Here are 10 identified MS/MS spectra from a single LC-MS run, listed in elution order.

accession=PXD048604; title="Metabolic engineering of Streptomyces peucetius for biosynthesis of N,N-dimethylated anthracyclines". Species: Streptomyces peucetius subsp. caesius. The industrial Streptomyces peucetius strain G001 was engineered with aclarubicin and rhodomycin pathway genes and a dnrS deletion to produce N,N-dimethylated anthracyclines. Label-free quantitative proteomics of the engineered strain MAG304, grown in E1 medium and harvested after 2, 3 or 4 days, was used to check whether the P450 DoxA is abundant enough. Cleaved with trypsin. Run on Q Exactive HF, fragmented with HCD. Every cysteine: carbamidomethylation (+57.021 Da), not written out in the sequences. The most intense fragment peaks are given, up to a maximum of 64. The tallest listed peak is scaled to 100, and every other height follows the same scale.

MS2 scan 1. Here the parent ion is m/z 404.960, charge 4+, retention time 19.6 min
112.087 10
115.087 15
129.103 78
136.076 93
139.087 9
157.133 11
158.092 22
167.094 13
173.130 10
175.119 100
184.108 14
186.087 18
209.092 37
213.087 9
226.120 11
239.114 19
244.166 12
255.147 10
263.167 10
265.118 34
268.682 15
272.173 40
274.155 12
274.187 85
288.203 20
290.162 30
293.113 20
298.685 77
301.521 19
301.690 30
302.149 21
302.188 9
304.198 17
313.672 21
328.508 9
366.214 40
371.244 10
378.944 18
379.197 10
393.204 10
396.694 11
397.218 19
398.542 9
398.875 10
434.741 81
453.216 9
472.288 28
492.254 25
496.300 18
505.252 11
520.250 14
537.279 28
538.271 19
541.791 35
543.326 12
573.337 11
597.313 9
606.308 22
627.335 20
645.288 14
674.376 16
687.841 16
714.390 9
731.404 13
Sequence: NKYEVDHETGRIR
Assignment confidence: 0.99
Could also be: none
Calculated mass: 1615.8067 Da | Explained intensity: 38% | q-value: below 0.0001
Matched peaks:
| m/z | ion |
|---|---|
| 112.087 | immonium R-NH3 |
| 136.076 | immonium Y |
| 158.092 | y1-NH3 |
| 175.119 | y1 |
| 226.120 | b2-NH3 |
| 288.203 | y2 |
| 290.162 | y7^3 |
| 301.690 | y5^2 |
| 328.508 | y8^3 |
| 366.214 | y6^2 |
| 434.741 | y7^2 |
| 492.254 | y8^2 |
| 541.791 | y9^2 |
| 597.313 | y10-H2O^2 |
| 606.308 | y10^2 |
| 687.841 | y11^2 |
| 714.390 | y6-NH3 |
| 731.404 | y6 |

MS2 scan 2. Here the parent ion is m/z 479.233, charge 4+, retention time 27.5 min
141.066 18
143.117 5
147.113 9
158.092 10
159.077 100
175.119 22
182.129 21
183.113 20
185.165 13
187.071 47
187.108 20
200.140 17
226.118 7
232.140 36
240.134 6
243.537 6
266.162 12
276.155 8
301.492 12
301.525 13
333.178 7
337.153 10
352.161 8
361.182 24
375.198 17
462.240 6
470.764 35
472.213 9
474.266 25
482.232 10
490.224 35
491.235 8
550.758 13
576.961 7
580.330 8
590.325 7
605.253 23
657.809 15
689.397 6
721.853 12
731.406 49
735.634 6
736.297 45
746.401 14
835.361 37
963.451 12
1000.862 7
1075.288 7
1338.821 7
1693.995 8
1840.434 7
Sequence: DAADVKDVHKVMDEEGR
Assignment confidence: 0.99
Could also be: none
Calculated mass: 1912.8949 Da | Explained intensity: 53% | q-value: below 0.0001
Matched peaks:
| m/z | ion |
|---|---|
| 158.092 | y1-NH3 |
| 159.077 | a2 |
| 175.119 | y1 |
| 187.071 | b2 |
| 232.140 | y2 |
| 266.162 | HK internal |
| 352.161 | DVH internal |
| 361.182 | y3 |
| 472.213 | y4-H2O |
| 482.232 | y8^2 |
| 490.224 | y4 |
| 550.758 | y9^2 |
| 605.253 | y5 |
| 657.809 | y11^2 |
| 721.853 | y12^2 |
| 736.297 | y6 |
| 835.361 | y7 |
| 963.451 | y8 |

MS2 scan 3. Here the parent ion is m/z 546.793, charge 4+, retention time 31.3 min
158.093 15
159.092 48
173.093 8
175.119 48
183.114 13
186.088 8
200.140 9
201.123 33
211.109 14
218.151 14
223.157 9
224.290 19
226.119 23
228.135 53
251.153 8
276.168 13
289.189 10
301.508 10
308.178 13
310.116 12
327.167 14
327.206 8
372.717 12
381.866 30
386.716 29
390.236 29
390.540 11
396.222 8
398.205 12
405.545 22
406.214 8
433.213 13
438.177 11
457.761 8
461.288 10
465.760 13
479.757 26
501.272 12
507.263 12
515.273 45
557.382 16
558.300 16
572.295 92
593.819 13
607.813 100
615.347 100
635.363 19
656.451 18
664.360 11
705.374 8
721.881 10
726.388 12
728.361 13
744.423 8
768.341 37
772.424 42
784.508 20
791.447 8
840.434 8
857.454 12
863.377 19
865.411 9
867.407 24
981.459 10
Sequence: HIRVEHWANALNQPQTAAK
Assignment confidence: 0.99
Could also be: none
Calculated mass: 2183.1348 Da | Explained intensity: 65% | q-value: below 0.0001
Matched peaks:
| m/z | ion |
|---|---|
| 158.093 | AN-CO internal |
| 159.092 | immonium W |
| 173.093 | TA internal |
| 186.088 | AN internal |
| 200.140 | y2-H2O |
| 201.123 | y2-NH3 |
| 218.151 | y2 |
| 223.157 | a2 |
| 226.119 | QP internal |
| 228.135 | LN internal |
| 251.153 | b2 |
| 289.189 | y3 |
| 308.178 | y6^2 |
| 327.167 | PQT internal |
| 381.866 | b9^3 |
| 386.716 | b6^2 |
| 390.236 | y4 |
| 398.205 | PQTA internal |
| 405.545 | b10^3 |
| 479.757 | b7^2 |
| 501.272 | y5-NH3 |
| 515.273 | b8^2 |
| 572.295 | b9^2 |
| 607.813 | b10^2 |
| 615.347 | y6 |
| 635.363 | b5 |
| 664.360 | b11^2 |
| 726.388 | y7-NH3 |
| 744.423 | a6 |
| 772.424 | b6 |
| 840.434 | y8-NH3 |
| 857.454 | y8 |

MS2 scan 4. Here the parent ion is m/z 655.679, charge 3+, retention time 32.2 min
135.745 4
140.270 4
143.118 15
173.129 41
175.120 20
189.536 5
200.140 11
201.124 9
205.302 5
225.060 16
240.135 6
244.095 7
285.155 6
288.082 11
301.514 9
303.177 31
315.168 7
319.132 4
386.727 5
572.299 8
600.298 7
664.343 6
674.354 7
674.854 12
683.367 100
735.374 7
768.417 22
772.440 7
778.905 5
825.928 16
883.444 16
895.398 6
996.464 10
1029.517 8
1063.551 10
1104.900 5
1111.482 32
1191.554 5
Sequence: AKDDGIPPAAAADRIAEQR
Assignment confidence: 0.90
Could also be: none
Calculated mass: 1964.0076 Da | Explained intensity: 58% | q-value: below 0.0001
Matched peaks:
| m/z | ion |
|---|---|
| 175.120 | y1 |
| 200.140 | b2 |
| 240.135 | PAA internal |
| 285.155 | AAAA internal |
| 288.082 | DDG internal |
| 303.177 | y2 |
| 315.168 | b3 |
| 386.727 | y6^2 |
| 572.299 | a6 |
| 600.298 | b6 |
| 674.354 | y13-H2O^2 |
| 674.854 | y13-NH3^2 |
| 683.367 | y13^2 |
| 768.417 | y15^2 |
| 772.440 | y6 |
| 825.928 | y16^2 |
| 883.444 | y17^2 |

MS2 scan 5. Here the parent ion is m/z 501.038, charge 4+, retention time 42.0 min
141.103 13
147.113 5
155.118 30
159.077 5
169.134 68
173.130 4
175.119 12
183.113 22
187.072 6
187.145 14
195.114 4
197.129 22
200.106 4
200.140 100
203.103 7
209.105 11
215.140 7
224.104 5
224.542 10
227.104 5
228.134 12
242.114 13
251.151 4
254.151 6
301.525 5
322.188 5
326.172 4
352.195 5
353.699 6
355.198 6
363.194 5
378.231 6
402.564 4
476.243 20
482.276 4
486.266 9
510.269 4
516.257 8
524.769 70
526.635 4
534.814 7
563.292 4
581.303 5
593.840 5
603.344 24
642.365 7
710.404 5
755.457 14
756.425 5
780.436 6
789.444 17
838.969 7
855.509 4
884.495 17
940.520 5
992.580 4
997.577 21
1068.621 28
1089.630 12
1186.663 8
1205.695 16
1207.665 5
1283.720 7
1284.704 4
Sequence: NIPVGTTIHAIELRPGGGAK
Assignment confidence: 0.99
Could also be: none
Calculated mass: 2000.1167 Da | Explained intensity: 42% | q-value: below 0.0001
Matched peaks:
| m/z | ion |
|---|---|
| 147.113 | y1 |
| 195.114 | y5^2 |
| 200.140 | a2 |
| 228.134 | b2 |
| 254.151 | PVG internal |
| 322.188 | IHA internal |
| 355.198 | PVGT internal |
| 378.231 | y8^2 |
| 402.564 | y12^3 |
| 486.266 | y6 |
| 526.635 | y16^3 |
| 534.814 | y11^2 |
| 603.344 | y12^2 |
| 642.365 | y7 |
| 710.404 | y14^2 |
| 755.457 | y8 |
| 780.436 | y16-H2O^2 |
| 789.444 | y16^2 |
| 838.969 | y17^2 |
| 884.495 | y9 |
| 997.577 | y10 |
| 1068.621 | y11 |
| 1205.695 | y12 |

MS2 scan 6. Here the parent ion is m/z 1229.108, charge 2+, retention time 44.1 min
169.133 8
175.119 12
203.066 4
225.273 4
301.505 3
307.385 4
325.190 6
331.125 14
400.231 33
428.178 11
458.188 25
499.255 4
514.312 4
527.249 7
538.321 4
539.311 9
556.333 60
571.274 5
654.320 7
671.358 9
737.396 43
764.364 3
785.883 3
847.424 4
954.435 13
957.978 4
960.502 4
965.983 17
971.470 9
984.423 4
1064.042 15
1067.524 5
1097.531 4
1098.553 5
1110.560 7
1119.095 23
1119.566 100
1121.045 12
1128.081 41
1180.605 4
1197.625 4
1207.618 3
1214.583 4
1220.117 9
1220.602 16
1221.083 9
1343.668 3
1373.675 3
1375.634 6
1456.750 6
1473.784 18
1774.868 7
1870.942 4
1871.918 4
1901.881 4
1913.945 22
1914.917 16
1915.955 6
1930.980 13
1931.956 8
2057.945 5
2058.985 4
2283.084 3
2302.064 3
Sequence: SDQPVPTSGDIYLIGGGEDRPQR
Assignment confidence: 0.99
Could also be: none
Calculated mass: 2456.1932 Da | Explained intensity: 78% | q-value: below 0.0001
Matched peaks:
| m/z | ion |
|---|---|
| 175.119 | y1 |
| 203.066 | b2 |
| 325.190 | QPV internal |
| 331.125 | b3 |
| 400.231 | y3 |
| 428.178 | b4 |
| 458.188 | PTSGD internal |
| 499.255 | a5 |
| 527.249 | b5 |
| 538.321 | y4-H2O |
| 539.311 | y4-NH3 |
| 556.333 | y4 |
| 571.274 | PTSGDI internal |
| 654.320 | y5-NH3 |
| 671.358 | y5 |
| 737.396 | y13^2 |
| 954.435 | y9-NH3 |
| 965.983 | y18^2 |
| 971.470 | y9 |
| 984.423 | b10 |
| 1064.042 | y20^2 |
| 1067.524 | y10-NH3 |
| 1097.531 | b11 |
| 1119.566 | y21-NH3^2 |
| 1128.081 | y21^2 |
| 1180.605 | y11-NH3 |
| 1197.625 | y11 |
| 1220.117 | parent-H2O^2 |
| 1220.602 | parent-NH3^2 |
| 1343.668 | y12-NH3 |
| 1373.675 | b13 |
| 1456.750 | y13-NH3 |
| 1473.784 | y13 |
| 1901.881 | b19 |
| 1913.945 | y18-NH3 |
| 1930.980 | y18 |
| 2057.945 | b20 |
| 2283.084 | b22 |

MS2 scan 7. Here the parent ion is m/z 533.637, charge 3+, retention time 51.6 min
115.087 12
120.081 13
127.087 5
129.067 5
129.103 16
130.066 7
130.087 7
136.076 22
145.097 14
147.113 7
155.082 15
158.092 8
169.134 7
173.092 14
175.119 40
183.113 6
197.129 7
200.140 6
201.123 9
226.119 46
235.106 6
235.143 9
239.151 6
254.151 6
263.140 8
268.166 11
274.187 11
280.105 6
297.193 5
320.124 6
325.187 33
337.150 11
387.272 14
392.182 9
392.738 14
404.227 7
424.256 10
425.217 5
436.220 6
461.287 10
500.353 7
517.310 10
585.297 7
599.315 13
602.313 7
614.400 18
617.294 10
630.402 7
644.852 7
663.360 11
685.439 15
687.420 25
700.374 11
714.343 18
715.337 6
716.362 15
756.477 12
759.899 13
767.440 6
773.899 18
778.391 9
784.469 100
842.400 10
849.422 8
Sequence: VYEPQVVPGLLQTR
Assignment confidence: 0.99
Could also be: none
Calculated mass: 1597.8828 Da | Explained intensity: 42% | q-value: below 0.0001
Matched peaks:
| m/z | ion |
|---|---|
| 136.076 | immonium Y |
| 158.092 | y1-NH3 |
| 175.119 | y1 |
| 235.143 | a2 |
| 254.151 | VPG internal |
| 263.140 | b2 |
| 268.166 | PGL internal |
| 325.187 | PQV internal |
| 392.182 | b3 |
| 392.738 | y7^2 |
| 404.227 | y3 |
| 424.256 | PQVV internal |
| 517.310 | y4 |
| 617.294 | b5 |
| 687.420 | y6 |
| 716.362 | b6 |
| 767.440 | y7-NH3 |
| 784.469 | y7 |

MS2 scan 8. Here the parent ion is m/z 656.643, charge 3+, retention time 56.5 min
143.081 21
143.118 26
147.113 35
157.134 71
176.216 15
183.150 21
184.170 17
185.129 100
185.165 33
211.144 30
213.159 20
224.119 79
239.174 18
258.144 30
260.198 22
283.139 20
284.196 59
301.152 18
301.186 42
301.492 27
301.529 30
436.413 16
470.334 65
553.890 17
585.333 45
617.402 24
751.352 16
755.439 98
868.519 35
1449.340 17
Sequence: AAEGTAM(+15.99)ELDDCAFPLLK
Assignment confidence: 0.90
Could also be: none
Calculated mass: 1966.9016 Da | Explained intensity: 16% | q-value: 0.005
Matched peaks:
| m/z | ion |
|---|---|
| 143.081 | b2 |
| 147.113 | y1 |
| 260.198 | y2 |
| 470.334 | y4 |
| 617.402 | y5 |
Probably co-isolated: NSVAVVTDGSAVLGLGNIGPK/3 at m/z 656.70, with b3 301.152, y3 301.186, y6 585.333, y8 755.439, y9 868.519

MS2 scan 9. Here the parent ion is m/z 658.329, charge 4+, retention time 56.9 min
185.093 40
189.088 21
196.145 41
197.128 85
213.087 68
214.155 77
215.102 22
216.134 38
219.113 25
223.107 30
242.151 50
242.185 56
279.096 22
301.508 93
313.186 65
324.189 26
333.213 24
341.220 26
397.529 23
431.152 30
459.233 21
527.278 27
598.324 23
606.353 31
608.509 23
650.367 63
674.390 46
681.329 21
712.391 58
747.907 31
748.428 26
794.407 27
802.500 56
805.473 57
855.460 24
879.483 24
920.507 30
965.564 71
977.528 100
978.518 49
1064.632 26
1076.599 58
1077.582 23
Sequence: ESYDDPSKVDAPDFVYKDILSVK
Assignment confidence: 0.90
Could also be: none
Calculated mass: 2629.2799 Da | Explained intensity: 18% | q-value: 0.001
Matched peaks:
| m/z | ion |
|---|---|
| 189.088 | a2 |
| 333.213 | y3 |
| 606.353 | y10^2 |
| 712.391 | y12^2 |
| 747.907 | y13^2 |
| 802.500 | y7 |
| 965.564 | y8 |
| 1064.632 | y9 |

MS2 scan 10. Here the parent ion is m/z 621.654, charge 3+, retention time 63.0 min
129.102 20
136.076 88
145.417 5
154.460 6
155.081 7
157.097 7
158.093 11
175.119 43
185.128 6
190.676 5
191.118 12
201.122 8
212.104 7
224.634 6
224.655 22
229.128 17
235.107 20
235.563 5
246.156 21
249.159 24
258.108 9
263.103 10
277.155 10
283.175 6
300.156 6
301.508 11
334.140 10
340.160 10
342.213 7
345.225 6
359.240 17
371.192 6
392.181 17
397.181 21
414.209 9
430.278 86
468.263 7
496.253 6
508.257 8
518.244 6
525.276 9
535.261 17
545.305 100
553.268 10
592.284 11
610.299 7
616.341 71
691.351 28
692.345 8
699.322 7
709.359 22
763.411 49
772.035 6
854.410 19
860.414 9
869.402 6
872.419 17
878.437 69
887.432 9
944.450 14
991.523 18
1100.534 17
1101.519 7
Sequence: GVGPGGQGVYLDFADALAR
Assignment confidence: 0.99
Could also be: none
Calculated mass: 1861.9323 Da | Explained intensity: 84% | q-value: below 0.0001
Matched peaks:
| m/z | ion |
|---|---|
| 129.102 | a2 |
| 136.076 | immonium Y |
| 155.081 | GP internal |
| 157.097 | b2 |
| 158.093 | y1-NH3 |
| 175.119 | y1 |
| 185.128 | AL internal |
| 212.104 | GPG internal |
| 229.128 | y2-NH3 |
| 235.107 | DF-CO internal |
| 246.156 | y2 |
| 249.159 | YL-CO internal |
| 258.108 | ADA internal |
| 263.103 | DF internal |
| 277.155 | YL internal |
| 300.156 | DAL internal |
| 334.140 | DFA internal |
| 340.160 | PGGQ internal |
| 342.213 | y3-NH3 |
| 359.240 | y3 |
| 371.192 | ADAL internal |
| 392.181 | YLD internal |
| 397.181 | PGGQG internal |
| 430.278 | y4 |
| 496.253 | PGGQGV internal |
| 525.276 | a7 |
| 535.261 | b7-H2O |
| 545.305 | y5 |
| 553.268 | b7 |
| 592.284 | b8-H2O |
| 610.299 | b8 |
| 616.341 | y6 |
| 691.351 | b9-H2O |
| 709.359 | b9 |
| 763.411 | y7 |
| 854.410 | b10-H2O |
| 872.419 | b10 |
| 878.437 | y8 |
| 991.523 | y9 |
| 1100.534 | b12 |